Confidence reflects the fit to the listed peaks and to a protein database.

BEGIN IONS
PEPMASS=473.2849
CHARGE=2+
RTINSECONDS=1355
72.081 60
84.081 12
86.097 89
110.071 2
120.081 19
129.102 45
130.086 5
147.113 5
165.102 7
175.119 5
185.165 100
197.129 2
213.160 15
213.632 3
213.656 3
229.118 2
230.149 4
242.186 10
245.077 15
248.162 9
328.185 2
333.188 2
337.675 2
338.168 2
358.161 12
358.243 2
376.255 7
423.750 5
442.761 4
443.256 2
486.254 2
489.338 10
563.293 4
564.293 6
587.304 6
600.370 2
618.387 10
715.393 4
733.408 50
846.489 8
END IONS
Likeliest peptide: VIDELKTK [99%]
Modifications: none
Chemical formula: C42H76N10O14
Precursor mass error: +1.1 ppm
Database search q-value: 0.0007
Order not shown by the fragments: none
Identified fragments: 72.08 imm(V) | 84.08 imm(K-NH3) | 86.10 imm(L/I) | 129.10 y1-H2O | 130.09 y1-NH3 | 147.11 y1 | 185.17 a2 | 213.16 b2 | 229.12 int ID | 230.15 y2-H2O | 242.19 int LK | 245.08 int DE | 248.16 y2 | 328.19 b3 | 358.16 int IDE | 358.24 y3-H2O | 376.26 y3 | 423.75 y7²⁺ | 486.25 int DELK | 489.34 y4 | 600.37 y5-H2O | 618.39 y5 | 715.39 y6-H2O | 733.41 y6 | 846.49 y7

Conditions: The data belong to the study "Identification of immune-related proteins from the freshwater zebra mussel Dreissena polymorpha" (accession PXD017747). Sample source (organism): Dreissena polymorpha. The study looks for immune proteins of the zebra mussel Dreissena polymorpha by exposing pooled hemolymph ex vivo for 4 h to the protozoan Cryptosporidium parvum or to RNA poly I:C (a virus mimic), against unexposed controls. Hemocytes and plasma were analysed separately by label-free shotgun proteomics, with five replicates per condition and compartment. Enzyme used for proteolysis: trypsin. Instrument used: Q Exactive HF.